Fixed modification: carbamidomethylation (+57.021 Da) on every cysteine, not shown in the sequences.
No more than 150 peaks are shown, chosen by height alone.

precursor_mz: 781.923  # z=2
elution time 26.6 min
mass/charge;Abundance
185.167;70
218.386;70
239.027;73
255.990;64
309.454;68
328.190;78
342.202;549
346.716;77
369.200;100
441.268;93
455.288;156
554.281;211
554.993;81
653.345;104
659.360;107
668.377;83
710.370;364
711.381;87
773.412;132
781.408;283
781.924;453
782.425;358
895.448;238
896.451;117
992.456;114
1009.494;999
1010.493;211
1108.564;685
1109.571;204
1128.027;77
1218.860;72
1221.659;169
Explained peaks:
y11: 1009.494
y12: 1108.564
b3: 342.202
precursor^2+: 781.924
y8: 710.370
precursor^2+ 13C: 782.425
y10: 895.448
y11 13C: 1010.493
y6: 554.281
y12 13C: 1109.571
y13: 1221.659
b4: 455.288
precursor-NH3^2+: 773.412
y10 13C: 896.451
y11-NH3: 992.456
y14-NH3^2+: 659.360
y7: 653.345
y3: 369.200
internal-DILV: 441.268
Ranked matches:
1) LDILVNNAGVGGAHGR, 99%
PTMs: none | Theoretical neutral mass: 1561.8325 Da | Intensity explained: 82% | Cleavages seen: 8 of 15 | Precursor neutral mass: 1561.831 Da

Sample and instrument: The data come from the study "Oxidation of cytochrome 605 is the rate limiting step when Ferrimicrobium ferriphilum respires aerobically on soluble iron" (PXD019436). This one is from Ferrimicrobium acidiphilum DSM 19497. The sample: strain: DSM 19497; material: cells. The peptides result from digestion with trypsin. Which instrument and fragmentation? Orbitrap Fusion and HCD.